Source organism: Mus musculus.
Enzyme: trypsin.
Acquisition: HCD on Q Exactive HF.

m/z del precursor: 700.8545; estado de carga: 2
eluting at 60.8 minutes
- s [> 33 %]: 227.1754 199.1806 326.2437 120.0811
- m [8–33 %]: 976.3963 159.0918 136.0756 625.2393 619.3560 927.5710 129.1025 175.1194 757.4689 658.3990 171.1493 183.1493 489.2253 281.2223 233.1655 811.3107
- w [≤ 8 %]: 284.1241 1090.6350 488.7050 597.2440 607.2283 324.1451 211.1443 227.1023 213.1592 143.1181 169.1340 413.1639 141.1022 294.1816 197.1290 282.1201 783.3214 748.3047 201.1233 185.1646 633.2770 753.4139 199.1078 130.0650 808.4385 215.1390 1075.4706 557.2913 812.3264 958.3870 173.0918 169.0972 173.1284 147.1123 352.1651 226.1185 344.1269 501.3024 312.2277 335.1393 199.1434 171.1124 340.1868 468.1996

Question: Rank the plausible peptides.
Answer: LLVVPMDGSHWF
Probability: 99%

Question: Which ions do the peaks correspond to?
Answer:
352.1651,y2 +WF
489.2253,y3 +H
633.2770,y5 +GS
748.3047,y6 +D
976.3963,y8 +PM
488.7050,y8^2
1075.4706,y9 +V
227.1754,b2 +LL
326.2437,b3 +V
958.3870,y8-H2O
199.1806,a2
169.1340,internal VP-CO
171.1493,internal VV-CO
185.1646,internal LV-CO
197.1290,internal VP
199.1434,internal VV
213.1592,internal LV
282.1201,internal GSH
312.2277,internal LVV
324.1451,internal HW
344.1269,internal PMD
468.1996,internal GSHW
625.2393,internal PMDGSH
120.0811,imm(F)
159.0918,imm(W)

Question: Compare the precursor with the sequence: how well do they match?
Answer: The expected m/z is 700.8552, making the error -1.0 ppm.

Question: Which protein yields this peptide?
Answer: UDP-glucuronosyltransferase 1A7 (Ugt1a7, Q6ZQM8), residues 28 to 39; number of other genes with the same peptide: 4.